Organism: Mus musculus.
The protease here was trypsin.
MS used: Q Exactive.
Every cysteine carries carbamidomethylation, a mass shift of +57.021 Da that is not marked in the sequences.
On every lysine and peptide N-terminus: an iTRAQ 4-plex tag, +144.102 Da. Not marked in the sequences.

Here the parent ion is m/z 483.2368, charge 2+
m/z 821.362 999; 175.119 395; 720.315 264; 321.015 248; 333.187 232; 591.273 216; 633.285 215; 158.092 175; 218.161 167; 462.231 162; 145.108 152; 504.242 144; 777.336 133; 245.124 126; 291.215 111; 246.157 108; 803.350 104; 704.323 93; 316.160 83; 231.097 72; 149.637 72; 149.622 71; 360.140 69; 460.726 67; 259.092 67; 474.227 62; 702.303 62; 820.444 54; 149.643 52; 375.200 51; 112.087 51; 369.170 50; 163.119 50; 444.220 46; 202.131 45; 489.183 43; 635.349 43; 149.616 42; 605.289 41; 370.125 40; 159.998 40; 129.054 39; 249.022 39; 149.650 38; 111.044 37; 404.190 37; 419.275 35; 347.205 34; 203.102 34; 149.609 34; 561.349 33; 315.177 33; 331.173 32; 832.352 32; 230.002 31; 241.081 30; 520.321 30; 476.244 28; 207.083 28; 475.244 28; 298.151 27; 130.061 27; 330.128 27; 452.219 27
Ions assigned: 112.087 R-NH3 immonium; 145.108 tag ion; 158.092 y(1)-NH3; 175.119 y(1); 218.161 a(1); 231.097 internal EE-CO; 241.081 internal EE-H2O; 245.124 y(2)-NH3; 246.157 b(1); 259.092 internal EE; 315.177 y(3)-H2O; 316.160 y(3)-NH3; 330.128 internal EEA; 333.187 y(3); 347.205 a(2); 375.200 b(2); 444.220 y(4)-H2O; 462.231 y(4); 474.227 precursor-H2O++; 476.244 a(3); 504.242 b(3); 591.273 y(5); 605.289 a(4); 633.285 b(4); 702.303 y(6)-H2O; 704.323 b(5); 720.315 y(6)
Sequences that fit:
1. TEEEASR (secure, 99%)
PTMs: only the fixed ones
Formula: C35[13C]3H64N11[15N]O17
Organism: Mus musculus